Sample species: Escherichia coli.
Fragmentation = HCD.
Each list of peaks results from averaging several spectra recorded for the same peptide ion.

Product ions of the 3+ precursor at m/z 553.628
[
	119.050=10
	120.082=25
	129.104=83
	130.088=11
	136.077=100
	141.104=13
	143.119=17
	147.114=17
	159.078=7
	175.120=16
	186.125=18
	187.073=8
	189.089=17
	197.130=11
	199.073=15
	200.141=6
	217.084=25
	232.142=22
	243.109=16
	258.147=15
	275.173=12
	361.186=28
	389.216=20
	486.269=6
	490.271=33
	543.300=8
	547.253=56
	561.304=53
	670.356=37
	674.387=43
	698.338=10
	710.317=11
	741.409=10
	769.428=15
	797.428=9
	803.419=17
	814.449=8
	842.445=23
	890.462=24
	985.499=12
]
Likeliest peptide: [Carbamidomethyl]-KLDQAGVSELATNQK
Probability correct: 75%
Could also be: K[Carbamidomethyl]LDQAGVSELATNQK, 15%; KLD[Carbamidomethyl]QAGVSELATNQK, 5%
The peaks do not settle the modification site.
Protein's organism: Escherichia coli
Annotated peaks, taking the likeliest candidate:
[
	119.050=10 = n/a
	120.082=25 = n/a
	129.104=83 = y1-H2O
	130.088=11 = y1-NH3
	136.077=100 = n/a
	141.104=13 = b2-H2O^2+
	143.119=17 = n/a
	147.114=17 = y1
	159.078=7 = n/a
	175.120=16 = n/a
	186.125=18 = b1
	187.073=8 = n/a
	189.089=17 = internal SE-CO
	197.130=11 = n/a
	199.073=15 = internal SE-H2O
	200.141=6 = n/a
	217.084=25 = internal SE
	232.142=22 = n/a
	243.109=16 = internal NQ
	258.147=15 = y2-NH3
	275.173=12 = y2
	361.186=28 = n/a
	389.216=20 = y3
	486.269=6 = y9-H2O^2+
	490.271=33 = y4
	543.300=8 = n/a
	547.253=56 = n/a
	561.304=53 = y5
	670.356=37 = b6
	674.387=43 = y6
	698.338=10 = n/a
	710.317=11 = n/a
	741.409=10 = n/a
	769.428=15 = b7
	797.428=9 = n/a
	803.419=17 = n/a
	814.449=8 = n/a
	842.445=23 = n/a
	890.462=24 = y8
	985.499=12 = b9
]